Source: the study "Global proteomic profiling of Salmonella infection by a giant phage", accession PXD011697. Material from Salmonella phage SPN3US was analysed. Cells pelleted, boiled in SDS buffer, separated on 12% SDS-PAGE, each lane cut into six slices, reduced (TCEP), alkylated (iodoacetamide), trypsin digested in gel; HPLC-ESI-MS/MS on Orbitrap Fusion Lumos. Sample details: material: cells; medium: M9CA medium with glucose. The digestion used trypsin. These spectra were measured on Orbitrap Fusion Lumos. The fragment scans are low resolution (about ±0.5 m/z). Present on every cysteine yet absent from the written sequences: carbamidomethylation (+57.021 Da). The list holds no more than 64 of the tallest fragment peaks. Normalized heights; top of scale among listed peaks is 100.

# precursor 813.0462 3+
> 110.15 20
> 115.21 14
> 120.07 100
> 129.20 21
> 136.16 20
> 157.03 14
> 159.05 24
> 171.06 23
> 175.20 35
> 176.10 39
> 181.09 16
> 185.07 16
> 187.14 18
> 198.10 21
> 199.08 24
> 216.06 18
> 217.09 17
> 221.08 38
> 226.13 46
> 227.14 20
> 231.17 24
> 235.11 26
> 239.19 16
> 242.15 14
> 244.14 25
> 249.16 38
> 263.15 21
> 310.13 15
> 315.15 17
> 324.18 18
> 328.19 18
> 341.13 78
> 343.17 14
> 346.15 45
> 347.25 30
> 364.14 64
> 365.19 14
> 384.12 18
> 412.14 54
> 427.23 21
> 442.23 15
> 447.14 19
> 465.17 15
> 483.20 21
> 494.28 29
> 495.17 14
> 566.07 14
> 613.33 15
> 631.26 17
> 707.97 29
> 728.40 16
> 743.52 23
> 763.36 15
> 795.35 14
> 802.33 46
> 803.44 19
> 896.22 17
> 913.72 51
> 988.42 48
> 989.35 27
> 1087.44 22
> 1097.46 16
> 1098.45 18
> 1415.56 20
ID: FTDFTPQDAPTEVWGNHFTAR, secure
Formula: C111H153N29O34 | Calculated mass: 2436.1135 Da | Mass error: +1.4 ppm | Bonds covered: 11 of 20 | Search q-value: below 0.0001 | Stretches of unproven order: F1-T2, F4-T5, P6-D8, P10-V13, G15-N16, T19-A20
Peak labels:
- 110.15: imm(H)
- 120.07: imm(F)
- 157.03: y1-H2O+
- 159.05: imm(W)
- 175.20: y1+
- 221.08: a2+
- 231.17: b2-H2O+
- 249.16: b2+
- 346.15: b3-H2O+
- 347.25: y3+
- 364.14: b3+
- 365.19: b3+ 13C
- 483.20: a4+
- 494.28: y4+
- 613.33: y5-H2O+
- 631.26: y5+
- 707.97: y12++
- 728.40: y6-NH3+
- 743.52: y13++
- 802.33: y7+
- 803.44: y7+ 13C
- 913.72: y16++
- 988.42: y8+
- 989.35: y8+ 13C
- 1087.44: y9+ or b19-H2O++